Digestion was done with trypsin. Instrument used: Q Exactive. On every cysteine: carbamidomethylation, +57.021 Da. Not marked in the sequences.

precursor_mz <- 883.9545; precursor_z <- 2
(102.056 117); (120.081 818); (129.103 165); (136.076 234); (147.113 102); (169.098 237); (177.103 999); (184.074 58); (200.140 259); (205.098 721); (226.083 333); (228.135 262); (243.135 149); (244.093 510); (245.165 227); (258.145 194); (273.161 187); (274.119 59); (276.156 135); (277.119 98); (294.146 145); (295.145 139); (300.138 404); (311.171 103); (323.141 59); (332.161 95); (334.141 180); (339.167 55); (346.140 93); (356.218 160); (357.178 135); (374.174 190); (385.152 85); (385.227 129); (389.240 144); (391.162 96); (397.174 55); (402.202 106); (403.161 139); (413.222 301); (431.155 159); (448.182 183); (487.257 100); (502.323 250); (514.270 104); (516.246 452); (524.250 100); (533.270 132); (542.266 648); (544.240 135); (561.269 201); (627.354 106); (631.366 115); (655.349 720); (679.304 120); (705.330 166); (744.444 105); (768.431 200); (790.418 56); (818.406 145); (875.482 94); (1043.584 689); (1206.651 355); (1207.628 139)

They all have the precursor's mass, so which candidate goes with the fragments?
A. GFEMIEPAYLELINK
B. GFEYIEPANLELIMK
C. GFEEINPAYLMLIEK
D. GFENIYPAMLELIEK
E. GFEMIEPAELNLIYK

D
A count of matched b and y ions gives 3 for A, 3 for B, 6 for C, 13 for D and 3 for E.

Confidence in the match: 0.99
Ions assigned:
  147.11 y1
  276.16 y2
  389.24 y3
  502.32 y4
  631.37 y5
  744.44 y6
  875.48 y7
  1043.58 y9
  1206.65 y10
  205.10 b2
  334.14 b3
  448.18 b4
  561.27 b5
  129.10 y1-H2O
  258.15 y2-H2O
  431.16 b4-NH3
  544.24 b5-NH3
  177.10 a2
  533.27 a5
  169.10 internal PA
  200.14 internal NI-CO
  226.08 internal EN-H2O
  228.14 internal NI
  243.14 internal LE
  244.09 internal EN
  277.12 internal FE
  300.14 internal PAM
  332.16 internal YPA
  339.17 internal ENI-H2O
  356.22 internal LEL
  357.18 internal ENI
  374.17 internal MLE
  391.16 internal FEN
  413.22 internal PAML
  487.26 internal MLEL
  542.27 internal PAMLE
  655.35 internal PAMLEL
  102.06 Imm-E
  120.08 Imm-F
  136.08 Imm-Y